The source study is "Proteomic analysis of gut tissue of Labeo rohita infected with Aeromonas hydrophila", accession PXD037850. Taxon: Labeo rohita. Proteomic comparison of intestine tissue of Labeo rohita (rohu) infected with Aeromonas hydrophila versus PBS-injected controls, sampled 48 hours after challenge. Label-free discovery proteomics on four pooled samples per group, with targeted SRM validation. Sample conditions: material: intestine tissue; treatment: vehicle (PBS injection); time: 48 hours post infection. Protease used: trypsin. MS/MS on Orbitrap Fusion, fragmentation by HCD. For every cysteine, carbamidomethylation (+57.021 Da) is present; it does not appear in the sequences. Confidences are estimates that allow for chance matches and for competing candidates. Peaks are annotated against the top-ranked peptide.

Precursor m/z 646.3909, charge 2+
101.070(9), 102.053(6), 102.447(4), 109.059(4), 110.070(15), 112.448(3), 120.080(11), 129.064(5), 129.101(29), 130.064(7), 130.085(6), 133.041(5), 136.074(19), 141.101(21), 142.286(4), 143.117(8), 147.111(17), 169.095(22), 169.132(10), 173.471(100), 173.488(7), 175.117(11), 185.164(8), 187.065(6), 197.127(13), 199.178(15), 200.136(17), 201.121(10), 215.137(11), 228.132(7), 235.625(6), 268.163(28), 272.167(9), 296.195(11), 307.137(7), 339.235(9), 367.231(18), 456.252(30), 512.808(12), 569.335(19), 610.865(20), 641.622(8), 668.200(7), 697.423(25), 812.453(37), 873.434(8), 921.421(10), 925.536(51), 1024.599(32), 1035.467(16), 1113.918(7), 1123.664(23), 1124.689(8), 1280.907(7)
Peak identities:
- 141.101: a(2)
- 169.095: b(2)
- 169.132: int PV-CO
- 175.117: y(1)
- 197.127: int PV
- 268.163: b(3)
- 272.167: y(2)
- 296.195: int PVV
- 339.235: a(4)
- 367.231: b(4)
- 456.252: y(4)
- 512.808: y(9)(2+)
- 569.335: y(5)
- 610.865: y(11)(2+)
- 697.423: y(6)
- 812.453: y(7)
- 925.536: y(8)
- 1024.599: y(9)
- 1123.664: y(10)
Peptide: APVVLDKLPSPR
Chance of being right: 0.99
Modified residues: none | Chemical formula: C59H102N16O16 | Calculated monoisotopic mass: 1290.7660 Da | Matched intensity: 49% | Bond coverage: 10 of 11 | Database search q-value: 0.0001 | Precursor neutral mass: 1290.767 Da | Order not shown by the fragments: P9-S10